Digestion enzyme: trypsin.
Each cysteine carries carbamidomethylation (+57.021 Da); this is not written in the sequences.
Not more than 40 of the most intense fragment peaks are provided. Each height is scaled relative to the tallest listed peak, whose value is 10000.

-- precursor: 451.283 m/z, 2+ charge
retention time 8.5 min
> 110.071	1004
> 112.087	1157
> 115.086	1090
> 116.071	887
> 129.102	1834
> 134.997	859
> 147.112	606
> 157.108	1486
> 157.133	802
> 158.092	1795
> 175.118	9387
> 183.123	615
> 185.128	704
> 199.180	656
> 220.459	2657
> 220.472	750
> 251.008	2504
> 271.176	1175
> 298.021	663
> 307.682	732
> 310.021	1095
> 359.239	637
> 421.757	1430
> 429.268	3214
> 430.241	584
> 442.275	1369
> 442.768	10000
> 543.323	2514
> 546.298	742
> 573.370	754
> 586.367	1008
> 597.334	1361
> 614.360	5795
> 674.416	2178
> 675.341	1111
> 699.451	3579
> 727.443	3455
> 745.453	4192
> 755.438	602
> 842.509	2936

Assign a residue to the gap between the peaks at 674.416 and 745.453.
The spacing of 71.037 matches alanine (A), whose residue mass is 71.037.

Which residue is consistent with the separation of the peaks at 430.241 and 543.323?
Between the peaks lies a gap of 113.082, matching leucine or isoleucine (L/I), for which the residue mass is 113.084.

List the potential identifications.
RATTLALR
Confidence in the match: secure, 98%

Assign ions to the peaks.
442.768 precursor-NH3²⁺, 175.118 y1, 614.360 b6, 745.453 y7, 699.451 a7, 727.443 b7, 543.323 b5, 674.416 y6, 158.092 y1-NH3, 157.108 y1-H2O, 442.275 precursor-H2O²⁺, 597.334 b6-NH3, 271.176 y2-NH3, 112.087 imm R-NH3, 586.367 a6, 157.133 int. LA-CO, 573.370 y5, 307.682 b6²⁺, 185.128 int. LA, 359.239 y3, 430.241 b4

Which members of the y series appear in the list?
y1, y3, y5, y6 and y7.

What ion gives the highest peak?
The peak at m/z 442.768 is assigned to precursor-NH3²⁺, which represents the whole peptide after loss of ammonia.